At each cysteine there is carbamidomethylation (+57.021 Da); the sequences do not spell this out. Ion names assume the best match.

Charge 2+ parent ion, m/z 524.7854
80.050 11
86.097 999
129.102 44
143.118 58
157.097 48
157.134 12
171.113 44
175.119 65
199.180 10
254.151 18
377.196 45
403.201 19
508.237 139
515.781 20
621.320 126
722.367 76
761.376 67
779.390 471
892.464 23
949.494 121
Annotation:
175.119: y1
377.196: y3
508.237: y4
621.320: y5
722.367: y6
779.390: y7
949.494: y9
157.097: b2
761.376: y7-H2O
129.102: a2
515.781: precursor-H2O^2
143.118: int(GI-CO)
171.113: int(GI)
403.201: int(GTIM)
86.097: imm(L/I)
Possible peptides:
1) VGIGTIMMAR (99%)
PTMs: none | Calculated mass: 1047.5569 Da | Mass error: -0.6 ppm | Intensity explained: 97% | Bonds covered: 8 of 9 | Source protein: Glycerol-1-phosphate dehydrogenase [NAD(P)+] (egsA, A0A060HFS1) | Species: Nitrososphaera viennensis | Residues whose order the peaks leave open: M8-A9

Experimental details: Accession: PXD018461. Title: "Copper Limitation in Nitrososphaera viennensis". The sample was sourced from Nitrososphaera viennensis EN76. Protein digestion was performed with trypsin. Which instrument? Q Exactive Plus. Charge deconvolution was applied to those fragments whose charge was readable.